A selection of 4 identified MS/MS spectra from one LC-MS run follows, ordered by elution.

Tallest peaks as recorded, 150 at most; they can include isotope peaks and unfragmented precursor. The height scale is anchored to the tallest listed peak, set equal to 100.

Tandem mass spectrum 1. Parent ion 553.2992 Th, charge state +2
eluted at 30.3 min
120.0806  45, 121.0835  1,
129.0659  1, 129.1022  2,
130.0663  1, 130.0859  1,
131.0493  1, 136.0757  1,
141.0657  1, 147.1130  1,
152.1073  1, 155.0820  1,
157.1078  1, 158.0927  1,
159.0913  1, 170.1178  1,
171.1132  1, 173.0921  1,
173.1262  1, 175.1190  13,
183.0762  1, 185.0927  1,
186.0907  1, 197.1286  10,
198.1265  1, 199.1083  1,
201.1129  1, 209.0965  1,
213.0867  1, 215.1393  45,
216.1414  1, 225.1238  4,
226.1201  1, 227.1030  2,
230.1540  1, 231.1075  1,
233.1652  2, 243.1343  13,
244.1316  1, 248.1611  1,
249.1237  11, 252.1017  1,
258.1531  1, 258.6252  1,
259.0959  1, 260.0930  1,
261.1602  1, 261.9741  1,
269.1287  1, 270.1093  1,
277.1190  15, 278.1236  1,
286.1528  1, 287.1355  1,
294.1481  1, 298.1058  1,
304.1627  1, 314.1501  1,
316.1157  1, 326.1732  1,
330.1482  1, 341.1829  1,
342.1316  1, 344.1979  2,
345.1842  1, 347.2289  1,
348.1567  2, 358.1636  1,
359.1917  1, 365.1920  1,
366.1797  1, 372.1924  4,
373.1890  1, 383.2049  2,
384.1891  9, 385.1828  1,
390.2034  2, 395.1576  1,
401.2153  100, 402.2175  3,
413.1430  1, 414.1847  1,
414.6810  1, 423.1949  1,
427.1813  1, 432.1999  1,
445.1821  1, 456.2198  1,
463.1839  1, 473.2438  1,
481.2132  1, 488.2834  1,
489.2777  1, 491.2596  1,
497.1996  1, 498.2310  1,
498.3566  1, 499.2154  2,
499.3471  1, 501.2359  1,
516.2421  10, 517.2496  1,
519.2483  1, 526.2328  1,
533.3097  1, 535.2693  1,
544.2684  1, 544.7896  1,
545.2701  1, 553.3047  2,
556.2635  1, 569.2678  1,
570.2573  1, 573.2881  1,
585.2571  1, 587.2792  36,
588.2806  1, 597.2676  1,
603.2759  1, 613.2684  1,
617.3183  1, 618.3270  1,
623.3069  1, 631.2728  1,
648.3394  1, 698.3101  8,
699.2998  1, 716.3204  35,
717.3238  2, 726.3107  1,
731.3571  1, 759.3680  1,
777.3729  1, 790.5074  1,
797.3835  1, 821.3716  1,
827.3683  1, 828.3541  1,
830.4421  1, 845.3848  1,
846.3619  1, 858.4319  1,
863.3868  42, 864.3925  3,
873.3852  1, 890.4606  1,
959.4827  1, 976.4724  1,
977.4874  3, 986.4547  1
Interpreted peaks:
977.49  y8
129.10  y1-H2O
248.16  y2
890.46  y7
199.11  b2-NH3
533.31  y4
147.11  y1
759.37  b6
777.37  y6
858.43  b7
347.23  y3
544.79  precursor-NH3++
573.29  b5
159.09  immonium W
959.48  b8
648.34  y5
130.09  y1-NH3
830.44  a7
230.15  y2-H2O
556.26  b5-NH3
258.15  y4-H2O++
198.13  b2-H2O
Possible peptides: {"KSLEDWVTK": 0.90}
Probable second peptide in the scan: ELFEADPER, charge 2, m/z 553.26; its peaks: y1 175.12, b2 243.13, y2 304.16, b3 390.20, y3 401.22, y4 516.24, b4 519.25, y5 587.28, y6 716.32, y7 863.39, y8 976.47

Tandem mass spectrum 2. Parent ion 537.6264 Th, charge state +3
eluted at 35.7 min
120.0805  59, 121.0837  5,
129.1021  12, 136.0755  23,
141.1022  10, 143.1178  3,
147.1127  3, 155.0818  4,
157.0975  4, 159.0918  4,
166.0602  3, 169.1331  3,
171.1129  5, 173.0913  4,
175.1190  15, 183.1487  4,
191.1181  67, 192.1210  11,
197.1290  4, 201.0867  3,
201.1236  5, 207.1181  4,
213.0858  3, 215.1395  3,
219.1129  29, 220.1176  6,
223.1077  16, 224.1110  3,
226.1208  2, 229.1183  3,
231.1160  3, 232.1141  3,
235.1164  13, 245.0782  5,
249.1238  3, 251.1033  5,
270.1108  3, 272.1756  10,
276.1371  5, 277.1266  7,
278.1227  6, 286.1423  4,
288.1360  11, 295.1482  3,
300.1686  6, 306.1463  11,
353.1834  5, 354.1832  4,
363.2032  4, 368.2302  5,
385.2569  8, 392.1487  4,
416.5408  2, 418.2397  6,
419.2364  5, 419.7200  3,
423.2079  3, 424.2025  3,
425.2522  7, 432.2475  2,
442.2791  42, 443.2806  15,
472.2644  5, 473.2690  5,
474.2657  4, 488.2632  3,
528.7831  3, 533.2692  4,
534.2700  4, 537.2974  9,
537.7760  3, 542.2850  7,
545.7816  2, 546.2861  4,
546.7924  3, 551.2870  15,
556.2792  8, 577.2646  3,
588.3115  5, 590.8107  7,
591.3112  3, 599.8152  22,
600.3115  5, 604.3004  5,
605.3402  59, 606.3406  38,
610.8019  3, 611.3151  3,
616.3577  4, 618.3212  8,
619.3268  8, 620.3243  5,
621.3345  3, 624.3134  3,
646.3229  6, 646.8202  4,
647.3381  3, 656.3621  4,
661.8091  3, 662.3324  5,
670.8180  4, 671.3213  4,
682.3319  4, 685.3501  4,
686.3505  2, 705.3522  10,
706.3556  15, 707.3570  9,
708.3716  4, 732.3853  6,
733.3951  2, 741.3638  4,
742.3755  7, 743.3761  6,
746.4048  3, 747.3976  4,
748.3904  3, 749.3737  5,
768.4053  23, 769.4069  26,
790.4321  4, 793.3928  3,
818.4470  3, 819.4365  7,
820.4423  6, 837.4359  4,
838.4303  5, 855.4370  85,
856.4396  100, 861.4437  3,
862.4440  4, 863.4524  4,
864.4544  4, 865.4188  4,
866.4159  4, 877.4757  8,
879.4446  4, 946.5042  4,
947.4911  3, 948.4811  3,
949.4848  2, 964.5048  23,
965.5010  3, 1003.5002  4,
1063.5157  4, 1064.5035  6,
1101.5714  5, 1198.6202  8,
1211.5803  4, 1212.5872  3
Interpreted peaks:
964.50  y9
599.82  y11++
551.29  y10++
175.12  y1
272.18  a2
385.26  a3
1198.62  y11
877.48  y8
542.29  y10-H2O++
590.81  y11-H2O++
300.17  b2
1064.50  b10-H2O
1101.57  y10
600.31  y11++ iso1
159.09  immonium W
656.36  y12++
790.43  y7
946.50  y9-H2O
965.50  y9 iso1
947.49  y9-NH3
591.31  y11-H2O++ iso1
647.34  y12-H2O++
Possible peptides: {"IWIPHSSSSSLLQR": 0.99}
Probable second peptide in the scan: AFSYYGPLR, charge 2, m/z 537.27; its peaks: b2 219.11, b3 306.15, y4 442.28, y5 605.34, y6 768.41, y7 855.44

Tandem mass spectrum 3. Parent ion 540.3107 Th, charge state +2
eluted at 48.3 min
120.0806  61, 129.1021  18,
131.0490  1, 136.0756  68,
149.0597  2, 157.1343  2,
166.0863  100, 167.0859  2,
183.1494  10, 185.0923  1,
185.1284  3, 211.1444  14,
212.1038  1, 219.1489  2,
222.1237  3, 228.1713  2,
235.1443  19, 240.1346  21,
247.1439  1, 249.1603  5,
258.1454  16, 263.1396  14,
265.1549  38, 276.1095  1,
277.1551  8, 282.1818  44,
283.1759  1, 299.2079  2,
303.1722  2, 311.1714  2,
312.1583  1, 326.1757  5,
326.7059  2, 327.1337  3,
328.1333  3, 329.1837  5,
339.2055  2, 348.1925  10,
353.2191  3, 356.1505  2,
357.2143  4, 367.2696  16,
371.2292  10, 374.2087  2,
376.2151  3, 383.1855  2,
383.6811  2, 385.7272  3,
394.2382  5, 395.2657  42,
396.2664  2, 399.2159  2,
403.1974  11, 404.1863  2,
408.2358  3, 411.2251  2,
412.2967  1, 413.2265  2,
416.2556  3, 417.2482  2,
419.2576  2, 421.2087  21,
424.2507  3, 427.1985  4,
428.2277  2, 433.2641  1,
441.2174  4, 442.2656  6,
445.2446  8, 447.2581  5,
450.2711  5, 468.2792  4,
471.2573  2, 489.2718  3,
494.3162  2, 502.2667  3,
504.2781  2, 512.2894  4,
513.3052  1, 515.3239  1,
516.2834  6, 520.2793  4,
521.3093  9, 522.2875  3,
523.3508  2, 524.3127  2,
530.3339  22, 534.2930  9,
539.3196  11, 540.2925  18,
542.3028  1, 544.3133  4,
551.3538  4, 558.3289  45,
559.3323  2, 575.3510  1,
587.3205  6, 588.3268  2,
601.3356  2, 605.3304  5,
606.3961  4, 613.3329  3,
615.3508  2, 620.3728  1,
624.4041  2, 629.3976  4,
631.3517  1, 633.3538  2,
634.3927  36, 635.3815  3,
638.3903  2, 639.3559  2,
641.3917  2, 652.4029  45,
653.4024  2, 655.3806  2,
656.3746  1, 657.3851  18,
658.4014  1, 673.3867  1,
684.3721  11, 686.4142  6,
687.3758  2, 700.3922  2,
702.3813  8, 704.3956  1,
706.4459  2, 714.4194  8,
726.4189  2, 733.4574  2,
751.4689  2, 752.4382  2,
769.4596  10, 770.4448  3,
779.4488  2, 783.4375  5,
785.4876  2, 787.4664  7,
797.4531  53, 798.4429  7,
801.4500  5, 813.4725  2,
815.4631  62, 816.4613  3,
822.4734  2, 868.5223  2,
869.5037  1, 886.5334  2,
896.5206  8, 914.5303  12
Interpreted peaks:
166.09  y1
815.46  b7
120.08  immonium F
797.45  b7-H2O
265.15  y2
914.53  b8
684.37  b6-H2O
896.52  b8-H2O
702.38  b6
798.44  b7-NH3
787.47  a7
816.46  b7 iso1
886.53  a8
638.39  y5
751.47  y6
247.14  y2-H2O
Possible peptides: {"QEALLFLVF": 0.90}

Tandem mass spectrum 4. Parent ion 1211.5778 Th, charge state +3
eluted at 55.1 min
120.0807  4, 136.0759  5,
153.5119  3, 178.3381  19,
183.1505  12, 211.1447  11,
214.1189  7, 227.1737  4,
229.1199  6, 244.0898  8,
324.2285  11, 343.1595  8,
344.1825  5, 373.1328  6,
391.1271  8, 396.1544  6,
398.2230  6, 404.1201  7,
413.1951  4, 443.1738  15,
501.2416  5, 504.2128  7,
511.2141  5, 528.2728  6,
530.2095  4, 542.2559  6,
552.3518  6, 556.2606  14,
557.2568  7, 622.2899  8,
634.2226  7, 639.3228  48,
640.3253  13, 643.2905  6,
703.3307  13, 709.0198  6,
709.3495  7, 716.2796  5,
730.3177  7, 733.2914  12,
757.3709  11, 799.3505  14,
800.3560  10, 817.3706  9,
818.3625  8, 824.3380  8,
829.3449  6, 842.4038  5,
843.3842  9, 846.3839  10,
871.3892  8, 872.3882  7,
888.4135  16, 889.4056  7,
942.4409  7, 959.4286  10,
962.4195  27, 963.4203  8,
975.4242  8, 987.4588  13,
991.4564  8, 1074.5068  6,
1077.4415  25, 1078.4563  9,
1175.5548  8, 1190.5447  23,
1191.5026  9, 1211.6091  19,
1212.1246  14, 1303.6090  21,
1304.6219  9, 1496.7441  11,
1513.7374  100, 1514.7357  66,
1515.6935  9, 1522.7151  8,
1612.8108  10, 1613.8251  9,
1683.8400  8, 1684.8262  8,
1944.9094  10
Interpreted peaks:
1513.74  y13
1514.74  y13 iso1
639.32  y6
962.42  y8
1077.44  y9
1190.54  y10
1303.61  y11
443.17  internal PGC[Carbamidomethyl]Q
799.35  y7
640.33  y6 iso1
733.29  b6
183.15  internal PI-CO
757.37  y13++
211.14  internal PI
1496.74  y13-NH3
324.23  internal PIL
1612.81  y14
800.36  y7 iso1
1304.62  y11 iso1
1613.83  y14 iso1
1683.84  y15
963.42  y8 iso1
391.13  internal EC[Carbamidomethyl]T
343.16  b3
622.29  y6-NH3
404.12  internal NEC[Carbamidomethyl]
214.12  b2
504.21  internal C[Carbamidomethyl]TEI
942.44  b8-NH3
643.29  y11-H2O++
829.34  b7-NH3
229.12  internal ID
136.08  immonium Y
344.18  internal TEI
530.21  y9-H2O++
120.08  immonium F
227.17  internal IL
Possible peptides: {"VNEC[Carbamidomethyl]TEILSSPGC[Carbamidomethyl]QIFNAVPILIDYC[Carbamidomethyl]PGSHNK": 0.90}

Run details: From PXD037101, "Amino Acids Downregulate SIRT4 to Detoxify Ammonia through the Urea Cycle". Sample: Mus musculus. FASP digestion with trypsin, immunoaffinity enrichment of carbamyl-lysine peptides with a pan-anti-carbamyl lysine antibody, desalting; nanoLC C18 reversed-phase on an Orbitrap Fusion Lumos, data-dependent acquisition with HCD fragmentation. Sample details: material: liver; extract: carbamyl-lysine peptide immunoenrichment. enzyme=trypsin. Instrument: Orbitrap Fusion Lumos (fragmentation by HCD).